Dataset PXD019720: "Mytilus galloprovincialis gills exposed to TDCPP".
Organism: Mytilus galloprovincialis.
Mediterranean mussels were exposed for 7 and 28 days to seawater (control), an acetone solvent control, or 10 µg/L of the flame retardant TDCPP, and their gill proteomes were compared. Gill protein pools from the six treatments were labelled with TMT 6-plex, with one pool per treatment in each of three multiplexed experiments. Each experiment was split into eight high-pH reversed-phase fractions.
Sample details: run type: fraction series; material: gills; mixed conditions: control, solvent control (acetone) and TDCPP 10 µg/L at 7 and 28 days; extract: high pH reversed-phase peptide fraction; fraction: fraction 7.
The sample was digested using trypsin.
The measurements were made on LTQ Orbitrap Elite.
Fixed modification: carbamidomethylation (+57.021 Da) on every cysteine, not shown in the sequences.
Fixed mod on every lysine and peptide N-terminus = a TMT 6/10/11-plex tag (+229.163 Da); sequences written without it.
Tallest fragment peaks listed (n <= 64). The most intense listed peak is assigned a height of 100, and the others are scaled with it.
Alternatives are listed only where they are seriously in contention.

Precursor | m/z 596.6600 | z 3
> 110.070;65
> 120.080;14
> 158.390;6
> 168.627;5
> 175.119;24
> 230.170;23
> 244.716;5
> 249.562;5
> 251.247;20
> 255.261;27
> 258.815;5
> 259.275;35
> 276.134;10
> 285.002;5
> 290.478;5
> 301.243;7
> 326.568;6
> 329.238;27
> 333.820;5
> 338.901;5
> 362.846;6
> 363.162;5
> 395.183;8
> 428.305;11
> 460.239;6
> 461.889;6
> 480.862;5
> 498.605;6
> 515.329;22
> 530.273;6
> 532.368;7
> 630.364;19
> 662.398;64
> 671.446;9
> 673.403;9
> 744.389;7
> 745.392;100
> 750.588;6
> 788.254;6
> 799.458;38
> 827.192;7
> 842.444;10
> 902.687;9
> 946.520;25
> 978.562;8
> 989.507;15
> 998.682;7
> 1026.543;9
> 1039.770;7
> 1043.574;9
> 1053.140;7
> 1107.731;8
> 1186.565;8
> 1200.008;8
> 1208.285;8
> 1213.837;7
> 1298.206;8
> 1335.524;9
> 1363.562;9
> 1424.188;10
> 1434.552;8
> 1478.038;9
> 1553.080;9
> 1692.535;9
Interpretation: VVSDDPFHFQVLR
Estimated probability: 0.99
Modifications: only the fixed ones
Formula: C80[13C]4H127N20[15N]O22
Theoretical neutral mass: 1786.9569 Da
Precursor error: +0.7 ppm
Explained intensity: 54%
Cleavages seen: 8 of 12
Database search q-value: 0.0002
Precursor neutral mass: 1786.958 Da
Ion assignments: 175.119 y1, 662.398 y5, 799.458 y6, 946.520 y7, 1043.574 y8, 329.238 b1, 428.305 b2, 630.364 b4, 745.392 b5, 842.444 b6, 989.507 b7, 1026.543 y8-NH3, 301.243 a1, 276.134 internal FQ, 110.070 Imm-H, 120.080 Imm-F, 230.170 tag ion